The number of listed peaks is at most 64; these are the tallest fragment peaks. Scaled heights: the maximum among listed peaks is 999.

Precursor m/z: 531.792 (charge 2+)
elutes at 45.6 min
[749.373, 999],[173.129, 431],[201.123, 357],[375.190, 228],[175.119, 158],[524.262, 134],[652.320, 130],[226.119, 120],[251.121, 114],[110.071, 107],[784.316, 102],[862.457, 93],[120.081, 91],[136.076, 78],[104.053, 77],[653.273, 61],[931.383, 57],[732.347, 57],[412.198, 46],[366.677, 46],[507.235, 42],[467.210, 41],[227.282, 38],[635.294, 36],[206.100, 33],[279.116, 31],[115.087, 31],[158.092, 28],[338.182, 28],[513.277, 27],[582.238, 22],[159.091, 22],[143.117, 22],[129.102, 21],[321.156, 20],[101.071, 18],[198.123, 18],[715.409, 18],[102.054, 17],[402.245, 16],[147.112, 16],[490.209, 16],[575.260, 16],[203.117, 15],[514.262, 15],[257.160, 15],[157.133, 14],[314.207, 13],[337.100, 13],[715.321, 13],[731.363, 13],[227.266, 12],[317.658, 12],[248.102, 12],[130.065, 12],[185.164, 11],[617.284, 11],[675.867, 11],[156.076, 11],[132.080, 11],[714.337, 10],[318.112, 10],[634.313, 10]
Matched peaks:
ion	m/z
y5	749.373
a2	173.129
b2	201.123
y5++	375.190
y1	175.119
y3	524.262
y4	652.320
int. PQ	226.119
y6	862.457
Imm-Y	136.076
y5-NH3	732.347
int. PQW	412.198
y5-NH3++	366.677
y3-NH3	507.235
y4-NH3	635.294
y1-NH3	158.092
y2	338.182
Imm-W	159.091
y2-NH3	321.156
Imm-Q	101.071
int. PQ-CO	198.123
int. PQWY	575.260
b3	314.207
y4-H2O	634.313
Leading candidate: SLIPQWYR (0.99)
PTMs: none
Elemental formula: C51H75N13O12
Calculated mass: 1061.5658 Da
Backbone bonds with an ion: 6 of 7
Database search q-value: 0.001
Specificity: one end was not made by the enzyme
Stretches of unproven order: S1-L2

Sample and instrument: The peptides result from digestion with trypsin. The peptide ions were fragmented by HCD.